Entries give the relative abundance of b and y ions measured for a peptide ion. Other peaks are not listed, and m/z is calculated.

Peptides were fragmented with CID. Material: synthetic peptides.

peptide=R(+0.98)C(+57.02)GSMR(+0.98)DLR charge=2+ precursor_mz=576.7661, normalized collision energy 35
	175.119; 110 (y1)
	288.203; 999 (y2)
	318.123; 110 (b2)
	403.230; 340 (y3)
	462.177; 30 (b4)
	489.710; 150 (b8(2+))
	498.223; 450 (y8(2+))
	560.315; 769 (y4)
	593.217; 10 (b5)
	691.356; 190 (y5)
	750.302; 20 (b6)
	778.388; 80 (y6)
	835.409; 739 (y7)
	865.329; 340 (b7)
	978.413; 30 (b8)
	995.440; 80 (y8)

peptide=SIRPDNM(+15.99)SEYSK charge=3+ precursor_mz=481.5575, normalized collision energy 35
	201.123; 80 (b2)
	234.145; 10 (y2)
	307.145; 10 (y5(2+))
	342.177; 30 (b6(2+))
	357.224; 70 (b3)
	380.663; 80 (y6(2+))
	397.208; 80 (y3)
	415.695; 320 (b7(2+))
	437.684; 70 (y7(2+))
	454.277; 230 (b4)
	459.211; 80 (b8(2+))
	523.732; 50 (b9(2+))
	526.251; 80 (y4)
	543.724; 100 (y9(2+))
	569.304; 50 (b5)
	605.264; 40 (b10(2+))
	613.283; 759 (y5)
	621.775; 999 (y10(2+))
	648.780; 20 (b11(2+))
	678.317; 20 (y11(2+))
	683.347; 80 (b6)
	760.318; 20 (y6)
	830.383; 10 (b7)

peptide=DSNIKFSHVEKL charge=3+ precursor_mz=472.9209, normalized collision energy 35
	203.066; 108 (b2)
	260.197; 135 (y2)
	313.187; 189 (y5(2+))
	317.109; 135 (b3)
	356.703; 81 (y6(2+))
	389.239; 162 (y3)
	430.193; 459 (b4)
	465.227; 189 (b8(2+))
	488.308; 405 (y4)
	494.285; 783 (y8(2+))
	514.762; 108 (b9(2+))
	550.827; 648 (y9(2+))
	558.288; 81 (b5)
	579.283; 216 (b10(2+))
	607.848; 567 (y10(2+))
	625.367; 135 (y5)
	643.330; 999 (b11(2+))
	651.364; 189 (y11(2+))
	705.357; 54 (b6)
	712.399; 81 (y6)
	792.389; 108 (b7)
	859.467; 108 (y7)
	929.448; 54 (b8)
	1028.516; 54 (b9)
	1157.559; 27 (b10)

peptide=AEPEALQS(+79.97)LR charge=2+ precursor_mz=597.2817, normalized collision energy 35
	201.087; 10 (b2)
	288.203; 10 (y2)
	448.716; 110 (y7(2+))
	455.201; 30 (y3)
	497.242; 999 (y8(2+))
	583.260; 20 (y4)
	611.304; 10 (b6)
	696.344; 20 (y5)
	739.362; 20 (b7)
	767.381; 20 (y6)
	993.477; 50 (y8)

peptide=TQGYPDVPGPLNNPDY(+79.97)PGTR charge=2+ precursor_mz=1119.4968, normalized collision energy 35
	430.241; 240 (y4)
	450.198; 60 (b4)
	613.764; 20 (y10(2+))
	662.278; 40 (b6)
	673.271; 130 (y5)
	739.327; 260 (y13(2+))
	761.346; 300 (b7)
	788.297; 30 (y6)
	788.861; 50 (y14(2+))
	858.399; 20 (b8)
	885.350; 290 (y7)
	894.901; 619 (y16(2+))
	915.421; 40 (b9)
	976.433; 100 (y17(2+))
	999.393; 120 (y8)
	1004.944; 190 (y18(2+))
	1012.473; 20 (b10)
	1068.973; 20 (y19(2+))
	1226.520; 30 (y10)
	1239.600; 60 (b12)
	1323.573; 70 (y11)
	1353.643; 120 (b13)
	1380.594; 130 (y12)
	1450.696; 10 (b14)
	1477.647; 999 (y13)
	1565.723; 50 (b15)
	1576.716; 90 (y14)
	1691.742; 20 (y15)
	1788.795; 110 (y16)
	1808.753; 120 (b16)

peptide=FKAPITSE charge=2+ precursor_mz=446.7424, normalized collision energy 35
	148.060; 130 (y1)
	235.092; 340 (y2)
	276.171; 639 (b2)
	329.700; 30 (b6(2+))
	336.140; 220 (y3)
	347.208; 110 (b3)
	373.208; 100 (y7(2+))
	546.277; 180 (y5)
	557.345; 320 (b5)
	617.314; 999 (y6)
	658.392; 400 (b6)
	745.409; 290 (y7)

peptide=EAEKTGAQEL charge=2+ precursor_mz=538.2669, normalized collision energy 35
	201.087; 115 (b2)
	261.145; 230 (y2)
	308.650; 19 (b6(2+))
	330.130; 154 (b3)
	344.169; 38 (b7(2+))
	373.706; 173 (y7(2+))
	389.203; 192 (y3)
	408.198; 115 (b8(2+))
	438.227; 173 (y8(2+))
	458.225; 250 (b4)
	460.240; 250 (y4)
	472.720; 999 (b9(2+))
	473.746; 461 (y9(2+))
	517.262; 442 (y5)
	559.272; 96 (b5)
	616.294; 135 (b6)
	618.309; 327 (y6)
	687.331; 135 (b7)
	746.404; 384 (y7)
	815.389; 327 (b8)
	875.447; 173 (y8)
	944.432; 500 (b9)
	946.484; 135 (y9)

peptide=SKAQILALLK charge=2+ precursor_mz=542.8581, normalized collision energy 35
	216.134; 170 (b2)
	260.197; 50 (y2)
	287.171; 50 (b3)
	373.281; 60 (y3)
	413.263; 20 (b8(2+))
	415.230; 30 (b4)
	444.318; 120 (y4)
	469.805; 20 (b9(2+))
	499.342; 110 (y9(2+))
	528.314; 90 (b5)
	557.402; 150 (y5)
	641.398; 60 (b6)
	670.486; 170 (y6)
	712.435; 60 (b7)
	798.545; 270 (y7)
	825.519; 150 (b8)
	869.582; 999 (y8)
	938.603; 170 (b9)

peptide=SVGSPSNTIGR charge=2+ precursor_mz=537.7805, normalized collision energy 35
	175.119; 61 (y1)
	187.108; 214 (b2)
	232.140; 61 (y2)
	244.129; 51 (b3)
	331.161; 296 (b4)
	345.224; 51 (y3)
	372.704; 275 (y7(2+))
	416.220; 61 (y8(2+))
	428.214; 20 (b5)
	444.730; 224 (y9(2+))
	446.272; 51 (y4)
	494.265; 71 (y10(2+))
	515.246; 82 (b6)
	560.315; 41 (y5)
	629.289; 20 (b7)
	647.347; 41 (y6)
	730.337; 10 (b8)
	744.400; 999 (y7)
	831.432; 51 (y8)
	843.421; 31 (b9)
	888.453; 714 (y9)
	900.442; 31 (b10)

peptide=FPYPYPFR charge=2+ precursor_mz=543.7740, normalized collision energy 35
	245.128; 160 (b2)
	291.655; 30 (y4(2+))
	340.182; 110 (y5(2+))
	408.192; 280 (b3)
	419.240; 100 (y3)
	421.713; 549 (y6(2+))
	470.240; 260 (y7(2+))
	582.303; 90 (y4)
	668.308; 20 (b5)
	679.356; 999 (y5)
	842.420; 310 (y6)
	912.429; 10 (b7)
	939.472; 20 (y7)